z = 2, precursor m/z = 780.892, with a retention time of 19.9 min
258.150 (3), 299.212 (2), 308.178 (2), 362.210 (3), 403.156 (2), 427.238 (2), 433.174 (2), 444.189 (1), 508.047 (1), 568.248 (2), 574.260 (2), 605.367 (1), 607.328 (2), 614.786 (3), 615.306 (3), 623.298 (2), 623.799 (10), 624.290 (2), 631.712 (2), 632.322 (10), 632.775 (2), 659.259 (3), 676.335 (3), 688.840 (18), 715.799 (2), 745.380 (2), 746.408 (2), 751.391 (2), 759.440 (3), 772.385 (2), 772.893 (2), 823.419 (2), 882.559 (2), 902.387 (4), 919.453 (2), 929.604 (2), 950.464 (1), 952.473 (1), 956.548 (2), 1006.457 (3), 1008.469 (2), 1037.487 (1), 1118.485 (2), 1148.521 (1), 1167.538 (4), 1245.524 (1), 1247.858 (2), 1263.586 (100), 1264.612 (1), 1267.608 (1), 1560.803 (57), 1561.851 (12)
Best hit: ALLPESETDKDSQK (confidence 0.90)
Chemical formula: C65H109N17O27; Matched intensity: 65%; Bonds covered: 6 of 13; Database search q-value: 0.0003; Neutral mass: 1559.769 Da; Order taken from the database: P4-E5, E7-D11, S12-K14
Fragment ions: 258.15 = y2-NH3, 362.21 = y3, 623.30 = y11-H2O 2+, 659.26 = internal-PESETD, 688.84 = y12 2+, 745.38 = y13 2+, 772.39 = parent-NH3 2+, 772.89 = parent-NH3 2+ isotope, 950.46 = y8, 1037.49 = y9, 1148.52 = y10-H2O, 1263.59 = y11, 1560.80 = parent

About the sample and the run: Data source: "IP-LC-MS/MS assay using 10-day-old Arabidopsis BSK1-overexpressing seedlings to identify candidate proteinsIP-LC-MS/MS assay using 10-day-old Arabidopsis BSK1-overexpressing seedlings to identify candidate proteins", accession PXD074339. Derived from Arabidopsis thaliana. Sample conditions: material: seedlings; time: 10 days; extract: anti-GFP immunoprecipitation. The digesting enzyme was trypsin. Instrument: timsTOF Pro (fragmentation by CID).